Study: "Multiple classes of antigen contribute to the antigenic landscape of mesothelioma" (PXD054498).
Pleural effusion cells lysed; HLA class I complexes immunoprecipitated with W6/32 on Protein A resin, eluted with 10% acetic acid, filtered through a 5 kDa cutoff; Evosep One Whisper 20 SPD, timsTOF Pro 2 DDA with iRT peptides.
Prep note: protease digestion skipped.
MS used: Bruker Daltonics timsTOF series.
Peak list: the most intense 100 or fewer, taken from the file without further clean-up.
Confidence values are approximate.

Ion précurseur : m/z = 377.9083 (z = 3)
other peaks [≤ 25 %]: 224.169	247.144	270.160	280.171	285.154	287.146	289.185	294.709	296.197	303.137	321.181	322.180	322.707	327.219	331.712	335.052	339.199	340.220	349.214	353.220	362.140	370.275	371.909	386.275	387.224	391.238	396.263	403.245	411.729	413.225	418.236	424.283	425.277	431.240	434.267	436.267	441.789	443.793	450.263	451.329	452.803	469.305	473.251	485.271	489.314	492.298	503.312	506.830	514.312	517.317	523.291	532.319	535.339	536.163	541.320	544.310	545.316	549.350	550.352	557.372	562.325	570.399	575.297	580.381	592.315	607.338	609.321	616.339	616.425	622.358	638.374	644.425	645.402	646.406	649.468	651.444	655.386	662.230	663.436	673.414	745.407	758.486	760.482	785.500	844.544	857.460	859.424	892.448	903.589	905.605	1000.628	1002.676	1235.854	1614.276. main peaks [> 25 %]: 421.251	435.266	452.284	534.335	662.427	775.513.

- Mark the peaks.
  435.266 is y3; 534.335 is y4; 662.427 is y5; 331.712 is y5++; 775.513 is y6; 903.589 is y7; 1002.676 is y8; 1000.628 is b8; 418.236 is y3-NH3; 517.317 is y4-NH3; 645.402 is y5-NH3; 758.486 is y6-NH3; 443.793 is y7-NH3++; 339.199 is b3-H2O; 452.284 is b4-H2O; 580.381 is b5-H2O; 340.220 is b6-H2O++; 492.298 is b8-NH3++; 371.909 is precursor-H2O+++; 247.144 is int. VF; 370.275 is int. KIK; 403.245 is int. VFR; 436.267 is y3 M+1; 535.339 is y4 M+1; 646.406 is y5-NH3 M+1; 663.436 is y5 M+1

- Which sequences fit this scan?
  EVKIKVFRL
ID confidence: firm

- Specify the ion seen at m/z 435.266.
  That's y3 at m/z 435.266, in other words the last 3 residues (FRL), charge 1+.

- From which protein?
  Inactive ubiquitin thioesterase OTULINL (OTULINL, Q9NUU6), residues 310 to 318.

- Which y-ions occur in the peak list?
  y3, y4, y5, y6, y7 and y8.

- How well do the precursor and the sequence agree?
  m/z (calc) = 377.9131; error = -12.8 ppm.